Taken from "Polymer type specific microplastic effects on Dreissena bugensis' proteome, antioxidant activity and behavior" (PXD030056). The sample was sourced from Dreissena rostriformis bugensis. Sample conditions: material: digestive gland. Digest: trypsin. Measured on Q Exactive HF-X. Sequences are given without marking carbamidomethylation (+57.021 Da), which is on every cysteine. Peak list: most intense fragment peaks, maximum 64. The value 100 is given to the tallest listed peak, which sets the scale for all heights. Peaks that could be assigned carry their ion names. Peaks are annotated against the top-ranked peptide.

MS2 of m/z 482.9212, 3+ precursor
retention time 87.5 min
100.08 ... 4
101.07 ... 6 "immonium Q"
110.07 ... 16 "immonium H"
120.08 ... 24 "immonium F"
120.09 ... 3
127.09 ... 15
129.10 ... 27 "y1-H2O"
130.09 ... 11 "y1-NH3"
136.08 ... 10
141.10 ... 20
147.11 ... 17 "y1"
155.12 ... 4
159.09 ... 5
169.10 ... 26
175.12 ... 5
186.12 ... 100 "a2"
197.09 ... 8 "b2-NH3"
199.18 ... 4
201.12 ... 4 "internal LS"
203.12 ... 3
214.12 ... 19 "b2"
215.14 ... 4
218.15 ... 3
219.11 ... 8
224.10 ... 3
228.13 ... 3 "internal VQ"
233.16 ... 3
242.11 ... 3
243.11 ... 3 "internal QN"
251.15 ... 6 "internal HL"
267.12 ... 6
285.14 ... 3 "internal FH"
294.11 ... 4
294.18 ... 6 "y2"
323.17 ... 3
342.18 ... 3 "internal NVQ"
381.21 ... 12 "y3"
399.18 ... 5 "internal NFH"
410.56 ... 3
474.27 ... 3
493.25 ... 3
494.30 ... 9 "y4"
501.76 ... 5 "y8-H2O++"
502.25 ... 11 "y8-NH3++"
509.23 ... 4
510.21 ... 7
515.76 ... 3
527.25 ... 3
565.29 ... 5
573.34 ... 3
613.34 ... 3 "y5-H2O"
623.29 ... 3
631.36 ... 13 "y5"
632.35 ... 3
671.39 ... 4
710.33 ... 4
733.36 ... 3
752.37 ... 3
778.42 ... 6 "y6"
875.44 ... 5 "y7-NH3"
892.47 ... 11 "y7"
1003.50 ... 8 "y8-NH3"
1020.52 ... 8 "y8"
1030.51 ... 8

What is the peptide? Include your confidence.
1. NVNVQNFHLSFK: almost certain

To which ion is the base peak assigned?
m/z 186.12 corresponds to a2, i.e. the first 2 residues (NV), charge 1+, minus CO.

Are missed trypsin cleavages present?
Count: 0.